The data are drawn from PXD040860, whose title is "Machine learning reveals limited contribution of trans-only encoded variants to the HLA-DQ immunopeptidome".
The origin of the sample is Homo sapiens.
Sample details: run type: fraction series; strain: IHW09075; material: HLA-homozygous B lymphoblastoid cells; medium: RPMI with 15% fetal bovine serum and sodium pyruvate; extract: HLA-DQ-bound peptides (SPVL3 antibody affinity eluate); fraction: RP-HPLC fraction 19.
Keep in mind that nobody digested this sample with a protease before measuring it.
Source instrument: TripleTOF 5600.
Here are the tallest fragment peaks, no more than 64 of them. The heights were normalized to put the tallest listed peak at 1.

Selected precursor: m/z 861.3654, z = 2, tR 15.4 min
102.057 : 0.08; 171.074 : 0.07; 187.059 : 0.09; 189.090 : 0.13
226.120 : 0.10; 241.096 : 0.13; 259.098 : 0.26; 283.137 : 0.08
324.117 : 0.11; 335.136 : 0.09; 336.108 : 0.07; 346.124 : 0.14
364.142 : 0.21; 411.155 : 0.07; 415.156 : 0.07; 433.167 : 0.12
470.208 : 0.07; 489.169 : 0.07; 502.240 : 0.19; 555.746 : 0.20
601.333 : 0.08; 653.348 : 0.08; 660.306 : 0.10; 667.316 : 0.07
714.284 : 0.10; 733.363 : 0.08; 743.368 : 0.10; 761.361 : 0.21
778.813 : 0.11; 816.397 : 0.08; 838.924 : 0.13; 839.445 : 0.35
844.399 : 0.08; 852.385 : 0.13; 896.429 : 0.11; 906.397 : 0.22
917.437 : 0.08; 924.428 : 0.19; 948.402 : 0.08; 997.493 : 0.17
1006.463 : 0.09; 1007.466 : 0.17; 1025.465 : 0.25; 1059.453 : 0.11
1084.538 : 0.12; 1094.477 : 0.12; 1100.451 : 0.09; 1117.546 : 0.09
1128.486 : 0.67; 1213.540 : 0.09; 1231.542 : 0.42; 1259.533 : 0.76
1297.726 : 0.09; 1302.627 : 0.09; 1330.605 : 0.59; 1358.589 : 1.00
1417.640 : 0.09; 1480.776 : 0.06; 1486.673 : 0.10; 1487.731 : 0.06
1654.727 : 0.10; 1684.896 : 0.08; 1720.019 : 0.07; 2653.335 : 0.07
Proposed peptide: TREDTGTYTCMVSEE
Reliability: secure
Modified residues: none
Calculated monoisotopic mass: 1720.6920 Da
Share of listed intensity explained: 61%
Cleavages seen: 8 of 14
From protein: Junctional adhesion molecule A (F11R, Q9Y624)
Position in protein: 100-114
Neutral mass: 1720.716 Da
Interpreted peaks:
102.057	imm. E
259.098	y2-H2O
336.108	internal TCM
346.124	y3-H2O
364.142	y3
502.240	b4
555.746	b10-H2O²⁺
660.306	b6
733.363	a7
761.361	b7
852.385	precursor-H2O²⁺
896.429	a8
906.397	b8-H2O
924.428	b8
997.493	a9
1007.466	b9-H2O
1025.465	b9
1128.486	b10
1231.542	a11
1259.533	b11
1330.605	a12
1358.589	b12